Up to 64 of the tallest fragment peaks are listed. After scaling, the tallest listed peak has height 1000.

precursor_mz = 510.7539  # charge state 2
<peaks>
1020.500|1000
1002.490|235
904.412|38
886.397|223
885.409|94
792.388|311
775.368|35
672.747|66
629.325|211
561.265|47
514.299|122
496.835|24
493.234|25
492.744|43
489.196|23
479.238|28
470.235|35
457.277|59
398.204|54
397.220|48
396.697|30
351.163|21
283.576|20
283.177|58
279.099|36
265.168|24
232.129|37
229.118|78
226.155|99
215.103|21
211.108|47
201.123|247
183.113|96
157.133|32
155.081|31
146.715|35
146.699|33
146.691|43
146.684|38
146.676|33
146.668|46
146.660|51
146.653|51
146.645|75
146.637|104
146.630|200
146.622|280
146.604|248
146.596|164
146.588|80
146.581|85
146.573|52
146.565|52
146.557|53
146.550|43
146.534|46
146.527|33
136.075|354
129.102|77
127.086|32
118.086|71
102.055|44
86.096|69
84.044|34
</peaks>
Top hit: EVYDGPKNV (confident)
Modifications: none
Molecular formula: C45H69N11O16
Precursor mass error: +0.9 ppm
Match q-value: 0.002
From protein: Pericentriolar material 1 protein (PCM1, Q15154)
Residues: 1755-1763
Precursor neutral mass: 1019.493 Da
Order not fixed by the main ion series: E1-V2, P6-K7
Labelled peaks: 84.044 is Imm-E-H2O | 102.055 is a1+ | 118.086 is y1+ | 136.075 is Imm-Y | 201.123 is a2+ | 211.108 is b2-H2O+ | 215.103 is y2-NH3+ | 229.118 is b2+ | 232.129 is y2+ | 283.177 is int GPK | 396.697 is y7++ | 397.220 is int GPKN | 398.204 is int DGPK | 457.277 is y4+ | 489.196 is b4-H2O+ | 514.299 is y5+ | 629.325 is y6+ | 775.368 is y7-NH3+ | 792.388 is y7+ | 885.409 is b8-H2O+ | 886.397 is b8-NH3+ | 1020.500 is prec+

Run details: Sample source (organism): Homo sapiens. Sample conditions: run type: fraction series; strain: SK-N-MC expressing HLA-A*02:01; material: cells; health: Ewing sarcoma; treatment: untreated; extract: HLA class I peptides (bb7.2 immunoprecipitation); fraction: 1. The analysis was done without digesting the sample with a protease. The data come from Orbitrap Fusion.